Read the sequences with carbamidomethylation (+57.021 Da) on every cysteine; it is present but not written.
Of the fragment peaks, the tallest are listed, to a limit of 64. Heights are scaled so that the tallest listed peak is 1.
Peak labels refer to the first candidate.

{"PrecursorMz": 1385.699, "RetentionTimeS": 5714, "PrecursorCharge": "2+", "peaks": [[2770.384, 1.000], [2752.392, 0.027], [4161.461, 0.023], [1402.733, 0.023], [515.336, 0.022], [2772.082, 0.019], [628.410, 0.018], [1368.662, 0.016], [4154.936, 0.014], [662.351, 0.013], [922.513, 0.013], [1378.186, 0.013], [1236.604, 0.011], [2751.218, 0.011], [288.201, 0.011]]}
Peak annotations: [(288.201, "y2 +LR"), (515.336, "y4 +QV"), (628.410, "y5 +L"), (1402.733, "y12"), (662.351, "b6"), (922.513, "b8 +LF"), (1368.662, "b12"), (2770.384, "parent")]
Peptide call: SLVYQALFQCGTPECTSSILQVLR
Match probability: 0.90
Modified residues: only the fixed ones
Chemical formula: C121H196N32O38S2
Share of listed intensity explained: 90%
Backbone bonds with an ion: 6 of 23
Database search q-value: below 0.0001
Residues the ladder does not order: S1-A6, L7-F8, Q9-T12, P13-I19, Q21-V22, L23-R24

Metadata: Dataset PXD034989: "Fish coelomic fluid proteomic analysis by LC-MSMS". Digestion: trypsin. Mass spectrometer: timsTOF Pro.